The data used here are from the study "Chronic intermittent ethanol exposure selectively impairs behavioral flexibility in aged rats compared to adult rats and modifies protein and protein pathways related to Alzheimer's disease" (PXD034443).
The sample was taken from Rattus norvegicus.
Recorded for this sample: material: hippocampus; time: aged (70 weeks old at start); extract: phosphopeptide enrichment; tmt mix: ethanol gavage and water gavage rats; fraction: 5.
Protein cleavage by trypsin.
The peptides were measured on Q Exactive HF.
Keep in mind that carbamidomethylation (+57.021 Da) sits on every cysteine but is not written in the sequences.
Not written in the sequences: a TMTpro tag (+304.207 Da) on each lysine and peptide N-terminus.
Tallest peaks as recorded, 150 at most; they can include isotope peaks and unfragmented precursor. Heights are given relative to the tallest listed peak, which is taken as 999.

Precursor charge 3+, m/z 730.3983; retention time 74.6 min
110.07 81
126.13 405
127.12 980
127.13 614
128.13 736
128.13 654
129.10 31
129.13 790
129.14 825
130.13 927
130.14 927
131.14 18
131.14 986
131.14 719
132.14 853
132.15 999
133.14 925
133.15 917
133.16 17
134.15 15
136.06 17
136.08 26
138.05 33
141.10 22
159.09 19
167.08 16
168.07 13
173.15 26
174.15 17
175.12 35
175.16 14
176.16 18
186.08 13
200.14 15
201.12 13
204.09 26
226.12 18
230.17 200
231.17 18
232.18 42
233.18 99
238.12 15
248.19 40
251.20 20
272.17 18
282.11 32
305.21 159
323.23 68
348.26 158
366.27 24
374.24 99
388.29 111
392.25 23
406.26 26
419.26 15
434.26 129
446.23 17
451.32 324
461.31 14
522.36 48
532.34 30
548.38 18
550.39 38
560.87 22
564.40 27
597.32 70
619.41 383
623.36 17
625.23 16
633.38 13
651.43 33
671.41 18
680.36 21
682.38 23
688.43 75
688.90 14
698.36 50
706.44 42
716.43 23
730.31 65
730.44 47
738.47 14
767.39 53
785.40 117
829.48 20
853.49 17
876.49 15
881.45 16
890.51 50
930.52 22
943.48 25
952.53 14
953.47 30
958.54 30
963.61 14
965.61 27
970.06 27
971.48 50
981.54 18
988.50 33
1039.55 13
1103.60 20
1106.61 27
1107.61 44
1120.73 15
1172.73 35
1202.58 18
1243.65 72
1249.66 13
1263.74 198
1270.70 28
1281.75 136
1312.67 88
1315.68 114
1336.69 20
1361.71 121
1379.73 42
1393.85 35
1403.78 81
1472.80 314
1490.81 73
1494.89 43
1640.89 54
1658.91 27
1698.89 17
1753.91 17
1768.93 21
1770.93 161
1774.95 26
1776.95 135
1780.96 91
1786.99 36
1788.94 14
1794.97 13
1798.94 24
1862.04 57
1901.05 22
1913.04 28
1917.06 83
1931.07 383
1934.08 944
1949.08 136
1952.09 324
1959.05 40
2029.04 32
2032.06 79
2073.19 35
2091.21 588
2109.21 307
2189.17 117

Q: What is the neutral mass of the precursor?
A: The value is 2188.173 Da, the product of (m/z − 1.00728) and 3.

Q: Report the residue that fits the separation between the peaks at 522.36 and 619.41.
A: That is a gap of 97.05, so it matches proline (P) (residue mass 97.05).

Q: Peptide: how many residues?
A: 10 residues long.

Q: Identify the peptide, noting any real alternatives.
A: EYTSWKS(+79.97)PAK
Match confidence: 99%

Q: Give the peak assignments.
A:
mz,ion
126.13,reporter ion
127.12,reporter ion
127.13,reporter ion
128.13,reporter ion
128.13,reporter ion
129.13,reporter ion
129.14,reporter ion
130.13,reporter ion
130.14,reporter ion
131.14,reporter ion
131.14,reporter ion
131.14,reporter ion
132.14,reporter ion
132.15,reporter ion
133.14,reporter ion
133.15,reporter ion
133.16,reporter ion
134.15,reporter ion
136.08,imm Y
159.09,imm W
305.21,tag ion
406.26,a1+
434.26,b1+
451.32,y1+
522.36,y2+
560.87,y5-H3PO4++
597.32,b2+
619.41,y3+
680.36,b3-H2O+
688.43,y4-H3PO4+
698.36,b3+
767.39,b4-H2O+
785.40,b4+
829.48,y9-H3PO4++
943.48,a5+
953.47,b5-H2O+
971.48,b5+
1120.73,y5-H3PO4+
1393.85,y7-H3PO4+
1403.78,b6+
1472.80,b7-H3PO4+
1494.89,y8-H3PO4+
1640.89,b9-H3PO4+
2189.17,precursor+

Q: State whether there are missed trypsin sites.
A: After K6; 1 in total.

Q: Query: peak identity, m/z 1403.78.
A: You are looking at b6+ at m/z 1403.78, which corresponds to the first 6 residues (EYTSWK), charge 1+.

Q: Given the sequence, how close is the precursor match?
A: The expected m/z is 730.3990, making the error -0.9 ppm.

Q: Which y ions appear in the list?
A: y1, y2 and y3.